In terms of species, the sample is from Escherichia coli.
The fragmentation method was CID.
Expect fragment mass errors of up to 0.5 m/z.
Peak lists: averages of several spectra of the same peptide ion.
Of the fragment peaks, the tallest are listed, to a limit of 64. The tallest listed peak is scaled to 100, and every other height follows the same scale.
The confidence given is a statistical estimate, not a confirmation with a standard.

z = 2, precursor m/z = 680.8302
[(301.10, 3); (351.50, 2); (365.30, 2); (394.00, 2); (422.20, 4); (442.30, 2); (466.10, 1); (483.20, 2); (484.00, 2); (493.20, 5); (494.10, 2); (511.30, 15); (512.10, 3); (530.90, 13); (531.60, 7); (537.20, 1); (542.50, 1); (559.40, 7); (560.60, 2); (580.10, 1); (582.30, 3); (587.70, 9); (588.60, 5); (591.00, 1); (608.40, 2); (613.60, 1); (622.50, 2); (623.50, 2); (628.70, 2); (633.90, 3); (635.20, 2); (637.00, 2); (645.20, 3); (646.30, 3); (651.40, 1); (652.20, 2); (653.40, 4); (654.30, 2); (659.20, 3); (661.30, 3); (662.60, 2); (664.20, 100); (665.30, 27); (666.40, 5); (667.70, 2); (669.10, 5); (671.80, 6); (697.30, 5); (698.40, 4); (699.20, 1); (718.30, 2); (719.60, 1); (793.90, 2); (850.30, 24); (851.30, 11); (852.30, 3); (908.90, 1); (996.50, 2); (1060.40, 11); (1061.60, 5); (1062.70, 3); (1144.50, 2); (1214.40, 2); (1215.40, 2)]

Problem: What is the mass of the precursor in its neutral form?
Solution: Using (m/z − 1.00728) × 2, the mass is 1359.646 Da.

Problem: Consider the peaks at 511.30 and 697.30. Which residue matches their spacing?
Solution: The interval measures 186.00 and matches tryptophan (W), residue mass 186.08.

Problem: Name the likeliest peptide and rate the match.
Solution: DAGGPLWPDSFAK
Probability correct: 99%

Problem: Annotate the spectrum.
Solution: 301.10 (b4) | 493.20 (b6-H2O) | 494.10 (b6-H2O iso1) | 511.30 (b6) | 530.90 (y9++) | 559.40 (y10++) | 587.70 (y11++) | 646.30 (y6-H2O) | 664.20 (y6) | 665.30 (y6 iso1) | 671.80 (precursor-H2O++) | 697.30 (b7) | 850.30 (y7) | 851.30 (y7 iso1) | 1060.40 (y9) | 1061.60 (y9 iso1) | 1214.40 (b12) | 1215.40 (b12 iso1)

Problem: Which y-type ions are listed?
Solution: y6, y7, y9, y10 and y11.

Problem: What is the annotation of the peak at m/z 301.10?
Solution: At m/z 301.10: b4, corresponding to the first 4 residues (DAGG), charge 1+.